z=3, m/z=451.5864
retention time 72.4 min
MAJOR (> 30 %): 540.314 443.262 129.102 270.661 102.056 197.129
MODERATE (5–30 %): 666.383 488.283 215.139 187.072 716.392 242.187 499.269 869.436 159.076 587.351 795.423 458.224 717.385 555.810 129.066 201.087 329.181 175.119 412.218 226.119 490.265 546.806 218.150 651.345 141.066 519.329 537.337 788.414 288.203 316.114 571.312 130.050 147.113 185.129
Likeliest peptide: EILKAEEPPQAK
Confidence: almost certain
Competing matches: -
Modified residues: none; Formula: C60H101N15O20; Explained intensity: 69%; Backbone bonds with an ion: 7 of 11; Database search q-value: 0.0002; Observed mass: 1351.737 Da; Order taken from the database: E1-I2, A5-E7, P9-Q10
Matched peaks: y1 147.11; y2 218.15; y4 443.26; y5 540.31; y5++ 270.66; y8 869.44; y9++ 499.27; y10++ 555.81; y1-H2O 129.10; y3-NH3 329.18; y6-H2O 651.35; y9-H2O++ 490.27; y10-H2O++ 546.81; b5-H2O 537.34; b6-H2O 666.38; b7-H2O 795.42; a1 102.06; a2 215.14; internal AE 201.09; internal PQ 226.12; internal LK 242.19; internal KAEE 458.22

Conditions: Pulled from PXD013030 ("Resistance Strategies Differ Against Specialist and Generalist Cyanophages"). Experimental condition: organism: Synechococcus; treatment: cyanophage infection. Protein digestion was performed with trypsin. Instrument: Q Exactive (fragmentation by HCD).